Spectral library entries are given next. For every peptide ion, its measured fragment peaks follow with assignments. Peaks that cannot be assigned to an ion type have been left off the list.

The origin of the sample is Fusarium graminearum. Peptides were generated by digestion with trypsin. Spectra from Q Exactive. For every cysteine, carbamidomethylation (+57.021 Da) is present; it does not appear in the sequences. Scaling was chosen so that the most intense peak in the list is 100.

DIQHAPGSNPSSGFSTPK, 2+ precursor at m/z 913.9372
129.1024 / 2 y1-H2O; 147.1124 / 2 y1; 181.1087 / 6 internal HA-CO; 201.1237 / 8 a2; 209.1038 / 14 internal HA; 226.1548 / 4 y2-H2O
229.1187 / 5 b2; 238.1282 / 2 internal QH-CO; 244.1662 / 19 y2; 266.1244 / 5 internal QH; 337.1630 / 7 internal QHA; 356.1585 / 4 internal PGSN
357.1762 / 7 b3; 432.2446 / 5 y4; 466.2418 / 14 a4; 494.2366 / 39 b4; 537.2763 / 16 a5; 548.2429 / 3 b5-NH3
565.2746 / 50 b5; 636.3339 / 5 y6; 791.3749 / 4 y16-NH3++; 907.4548 / 14 y9; 920.4248 / 8 b9; 1165.5498 / 6 y12
1244.5856 / 7 y13-H2O; 1262.6056 / 100 y13; 1333.6484 / 20 y14
How sure: near certain, 99%

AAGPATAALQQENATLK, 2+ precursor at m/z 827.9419
115.0869 / 12 a2; 127.0872 / 9 internal GP-CO; 129.1027 / 6 y1-H2O; 143.0819 / 8 b2; 147.1132 / 13 y1; 155.0818 / 20 internal GP
169.0974 / 11 internal PA; 172.1087 / 7 a3; 173.0923 / 8 internal AT; 215.1394 / 6 internal TL; 226.1189 / 44 internal AGP; 244.1296 / 9 internal ATA
252.1348 / 28 internal PAT-H2O; 260.1975 / 14 y2; 269.1628 / 8 a4; 270.1458 / 8 internal PAT; 297.1562 / 20 b4; 327.1666 / 11 internal GPAT
340.2008 / 14 a5; 341.1813 / 6 internal PATA; 361.2465 / 14 y3; 368.1935 / 17 b5; 412.2198 / 14 internal PATAA; 432.2831 / 9 y4
441.2489 / 11 a6; 451.2311 / 37 b6-H2O; 469.2425 / 17 b6; 522.2694 / 19 b7-H2O; 540.2803 / 11 b7; 546.3253 / 26 y5
593.3044 / 13 b8-H2O; 675.3732 / 25 y6; 728.3992 / 11 y14++; 748.3940 / 8 y15-NH3++; 786.4005 / 19 y7-NH3; 803.4269 / 30 y7
913.4786 / 11 y8-H2O; 914.4621 / 28 y8-NH3; 931.4907 / 60 y8; 1044.5701 / 75 y9; 1115.6096 / 100 y10; 1169.6195 / 12 y11-NH3
1186.6456 / 91 y11; 1287.6888 / 59 y12
How sure: near certain, 99%

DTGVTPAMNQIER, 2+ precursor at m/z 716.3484
129.1027 / 10 internal GV-CO; 141.1028 / 2 internal PA-CO; 157.0972 / 3 internal GV; 159.0765 / 2 internal TG; 169.0975 / 4 internal PA; 171.1129 / 2 internal TP-CO
175.1194 / 8 y1; 189.0875 / 7 a2; 199.0718 / 14 b2-H2O; 199.1084 / 2 internal TP; 201.1234 / 5 internal VT; 217.0825 / 8 b2
240.1349 / 3 internal TGV-H2O; 242.1509 / 2 internal QI; 256.0934 / 36 b3-H2O; 258.1455 / 12 internal TGV; 270.1454 / 3 internal TPA; 274.1042 / 21 b3
304.1615 / 3 y2; 345.1773 / 12 a4; 355.1609 / 2 b4-H2O; 359.1941 / 2 internal TGVT; 373.1734 / 7 b4; 414.1813 / 2 internal PAMN
417.2477 / 2 y3; 446.2257 / 2 a5; 456.2101 / 4 b5-H2O; 474.2197 / 8 b5; 479.7433 / 15 y8++; 521.2601 / 1 y9-H2O++
530.2682 / 9 y9++; 542.2397 / 2 internal PAMNQ; 545.3040 / 2 y4; 642.3254 / 2 y5-NH3; 659.3496 / 8 y5; 790.3909 / 10 y6
861.4257 / 11 y7; 941.4493 / 5 y8-NH3; 958.4800 / 100 y8; 1041.5125 / 2 y9-H2O; 1042.4961 / 2 y9-NH3; 1059.5280 / 42 y9
1158.5983 / 2 y10; 1215.6172 / 4 y11
How sure: near certain, 99%

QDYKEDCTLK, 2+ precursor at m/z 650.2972
101.0717 / 13 a1; 129.1028 / 100 y1-H2O; 130.0868 / 34 y1-NH3; 133.0437 / 8 immonium C(cam); 136.0763 / 32 immonium Y; 147.1134 / 53 y1
216.0984 / 9 a2; 226.0825 / 29 b2-H2O; 227.0671 / 15 b2-NH3; 242.1873 / 7 y2-H2O; 244.0940 / 22 b2; 260.1972 / 22 y2
262.0873 / 5 internal CT; 292.1671 / 6 internal YK; 361.2459 / 8 y3; 438.7139 / 5 y7-NH3++; 447.2260 / 15 y7++; 506.1534 / 5 internal EDCT
511.6951 / 4 b8-H2O++; 517.2407 / 6 b4-H2O; 521.2773 / 28 y4; 528.7561 / 33 y8++; 586.2723 / 6 y9++; 636.3042 / 21 y5
641.2969 / 73 precursor-H2O++; 641.7902 / 72 precursor-NH3++; 647.2734 / 7 b5-NH3; 747.3378 / 10 y6-H2O; 761.3145 / 9 b6-H2O; 762.2985 / 13 b6-NH3
765.3477 / 60 y6; 779.3174 / 8 b6; 893.4475 / 21 y7; 1056.5043 / 25 y8; 1171.5337 / 5 y9
How sure: near certain, 99%

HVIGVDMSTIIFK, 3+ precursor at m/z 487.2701
104.0534 / 75 immonium M; 110.0718 / 58 immonium H; 120.0813 / 15 immonium F; 129.1026 / 30 y1-H2O; 130.0867 / 19 y1-NH3; 147.1131 / 40 y1
171.0774 / 16 internal ST-H2O; 187.1443 / 16 internal TI-CO; 189.0875 / 10 internal ST; 191.0850 / 5 internal MS-CO; 199.1812 / 6 internal II-CO; 209.1403 / 96 a2
215.1404 / 17 internal TI; 219.0806 / 23 internal MS; 227.1765 / 7 internal II; 237.1349 / 100 b2; 276.1703 / 10 y2-H2O; 284.1613 / 36 internal STI-H2O
294.1819 / 87 y2; 302.1722 / 20 internal STI; 328.2231 / 5 internal TII; 332.2093 / 21 b3-H2O; 350.2193 / 20 b3; 385.2084 / 4 internal IGVD
407.2428 / 39 b4; 415.2577 / 12 internal STII; 478.3154 / 13 a5; 506.3100 / 33 b5; 520.3552 / 18 y4; 708.4307 / 57 y6
752.3771 / 8 b7; 839.4705 / 5 y7; 954.4954 / 6 y8
How sure: near certain, 99%

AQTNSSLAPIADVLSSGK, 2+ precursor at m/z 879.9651
129.1026 / 7 y1-H2O; 130.0864 / 4 y1-NH3; 147.1135 / 5 y1; 183.0768 / 9 b2-NH3; 183.1496 / 4 internal PI-CO; 200.1041 / 24 b2
201.1237 / 4 internal SL; 211.1452 / 4 internal PI; 216.0980 / 6 internal TN; 283.1415 / 6 b3-H2O; 284.1238 / 4 b3-NH3; 291.1668 / 10 y3
301.1513 / 8 b3; 378.1988 / 14 y4; 397.2098 / 9 internal PIAD; 491.2835 / 11 y5; 493.7814 / 7 y10++; 496.2794 / 12 internal PIADV
590.3511 / 11 y6; 609.3625 / 8 internal PIADVL; 705.3793 / 7 y7; 776.4221 / 9 y8; 968.5321 / 6 y10-H2O; 986.5556 / 100 y10
1057.5905 / 44 y11; 1170.6654 / 16 y12; 1257.7014 / 15 y13; 1344.7440 / 16 y14; 1559.8267 / 8 y16
How sure: near certain, 99%